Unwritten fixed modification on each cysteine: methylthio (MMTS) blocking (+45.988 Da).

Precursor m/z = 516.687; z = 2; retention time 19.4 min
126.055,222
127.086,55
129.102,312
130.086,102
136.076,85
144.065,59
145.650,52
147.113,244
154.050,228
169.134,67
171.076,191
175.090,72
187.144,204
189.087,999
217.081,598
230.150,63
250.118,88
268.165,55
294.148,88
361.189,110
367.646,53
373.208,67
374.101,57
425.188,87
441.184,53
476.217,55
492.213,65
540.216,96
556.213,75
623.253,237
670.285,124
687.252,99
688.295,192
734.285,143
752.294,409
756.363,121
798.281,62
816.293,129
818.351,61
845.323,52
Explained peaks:
m/z 129.102: y1-H2O
m/z 130.086: y1-NH3
m/z 147.113: y1
m/z 189.087: a2
m/z 217.081: b2
m/z 230.150: y2-CH4SO
m/z 294.148: y2
m/z 361.189: y3-CH4SO
m/z 425.188: y3
m/z 476.217: y4-CH4SO
m/z 540.216: y4
m/z 623.253: y5-CH4SO
m/z 687.252: y5
m/z 752.294: y6-CH4SO
m/z 798.281: y6-H2O
m/z 816.293: y6
Putative peptide: SEEM[Oxidation]DMM[Oxidation]K, probability 55% / SEEMDM[Oxidation]M[Oxidation]K, probability 40%

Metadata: Origin (species): Marchantia polymorpha. Protease for the digest: trypsin. Tandem mass spectra were obtained on Orbitrap Exploris 480 by means of HCD fragmentation.